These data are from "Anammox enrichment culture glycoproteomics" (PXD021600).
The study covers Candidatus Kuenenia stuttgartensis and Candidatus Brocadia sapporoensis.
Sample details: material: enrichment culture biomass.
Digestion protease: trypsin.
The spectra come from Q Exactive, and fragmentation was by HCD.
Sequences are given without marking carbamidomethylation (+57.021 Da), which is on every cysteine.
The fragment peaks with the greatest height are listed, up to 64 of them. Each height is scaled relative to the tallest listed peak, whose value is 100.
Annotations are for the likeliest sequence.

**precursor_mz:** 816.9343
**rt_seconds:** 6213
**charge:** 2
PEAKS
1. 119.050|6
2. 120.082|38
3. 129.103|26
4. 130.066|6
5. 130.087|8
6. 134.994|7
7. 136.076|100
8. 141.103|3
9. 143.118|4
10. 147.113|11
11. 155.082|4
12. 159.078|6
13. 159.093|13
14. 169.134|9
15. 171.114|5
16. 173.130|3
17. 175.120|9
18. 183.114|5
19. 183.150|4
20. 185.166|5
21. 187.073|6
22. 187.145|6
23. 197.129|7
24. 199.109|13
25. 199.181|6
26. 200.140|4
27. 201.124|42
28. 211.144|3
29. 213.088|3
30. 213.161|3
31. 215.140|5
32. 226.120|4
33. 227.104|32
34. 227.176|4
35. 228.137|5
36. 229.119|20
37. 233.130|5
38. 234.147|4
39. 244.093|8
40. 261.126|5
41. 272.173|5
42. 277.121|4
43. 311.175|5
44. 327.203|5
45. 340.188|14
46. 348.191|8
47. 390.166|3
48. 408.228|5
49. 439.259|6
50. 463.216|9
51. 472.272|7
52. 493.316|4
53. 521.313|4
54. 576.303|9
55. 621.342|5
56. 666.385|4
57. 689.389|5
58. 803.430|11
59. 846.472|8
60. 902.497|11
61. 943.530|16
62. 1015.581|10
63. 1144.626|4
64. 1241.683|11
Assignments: y1 +K at 147.113 | y2 +S at 234.147 | y3 +N at 348.191 | y4 +D at 463.216 | y5 +L at 576.303 | y6 +L at 689.389 | y7 +N at 803.430 | y8 +V at 902.497 | y9 +I at 1015.581 | y10 +E at 1144.626 | y11 +P at 1241.683 | y11++ at 621.342 | b2 +DI at 229.119 | y1-H2O at 129.103 | y1-NH3 at 130.087 | a2 at 201.124 | internal IV-CO at 185.166 | internal PE-CO at 199.109 | internal LL-CO at 199.181 | internal NL-CO at 200.140 | internal IV at 213.161 | internal PE at 227.104 | internal LL at 227.176 | internal NL at 228.137 | internal YP-CO at 233.130 | internal YP at 261.126 | internal IVN at 327.203 | internal PEI at 340.188 | internal YPE at 390.166 | internal PEIV at 439.259 | internal PEIVNL at 666.385 | immonium Y at 136.076
Possible sequences:
1) DIYPEIVNLLDNSK, probability 99%
PTMs: none
Formula: C73H117N17O25
Calculated monoisotopic mass: 1631.8407 Da
Explained intensity: 65%
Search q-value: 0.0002
Protein: Conserved hypopethical protein (KsCSTR_15790, Q1Q1P4)
Organism: Kuenenia stuttgartiensis
Neutral mass: 1631.854 Da